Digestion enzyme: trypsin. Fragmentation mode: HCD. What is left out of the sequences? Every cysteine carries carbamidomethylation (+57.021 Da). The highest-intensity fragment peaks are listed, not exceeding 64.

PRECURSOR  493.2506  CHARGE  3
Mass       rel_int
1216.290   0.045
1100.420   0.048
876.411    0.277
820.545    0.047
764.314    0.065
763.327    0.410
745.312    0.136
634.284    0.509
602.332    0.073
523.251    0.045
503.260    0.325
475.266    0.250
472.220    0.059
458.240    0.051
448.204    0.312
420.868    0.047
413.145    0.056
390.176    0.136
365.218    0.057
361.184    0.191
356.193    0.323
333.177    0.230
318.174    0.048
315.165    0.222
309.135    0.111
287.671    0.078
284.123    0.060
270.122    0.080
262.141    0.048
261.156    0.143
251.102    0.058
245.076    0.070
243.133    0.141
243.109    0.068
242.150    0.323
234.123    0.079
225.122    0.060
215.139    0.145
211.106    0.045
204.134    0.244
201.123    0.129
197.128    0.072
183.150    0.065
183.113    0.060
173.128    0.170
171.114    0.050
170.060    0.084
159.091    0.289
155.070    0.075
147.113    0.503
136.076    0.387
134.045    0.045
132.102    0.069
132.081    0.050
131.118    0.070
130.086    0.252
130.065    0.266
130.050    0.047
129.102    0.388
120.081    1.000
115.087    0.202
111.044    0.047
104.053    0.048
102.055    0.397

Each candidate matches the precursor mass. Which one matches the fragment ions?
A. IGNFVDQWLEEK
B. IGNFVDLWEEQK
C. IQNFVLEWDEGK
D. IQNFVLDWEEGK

C, peptide IQNFVLEWDEGK.

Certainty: 99%
Fragment ions: 102.055 = E immonium; 120.081 = F immonium; 129.102 = y(1)-18; 130.086 = y(1)-17; 147.113 = y(1); 159.091 = W immonium; 204.134 = y(2); 215.139 = int LE-28; 225.122 = b(2)-17; 242.150 = b(2); 243.109 = int QN; 243.133 = int LE; 245.076 = int DE; 309.135 = y(5)-17^2+; 315.165 = y(3)-18; 333.177 = y(3); 356.193 = b(3); 390.176 = int QNF; 448.204 = y(4); 475.266 = a(4); 503.260 = b(4); 602.332 = b(5); 634.284 = y(5); 745.312 = y(6)-18; 763.327 = y(6); 876.411 = y(7)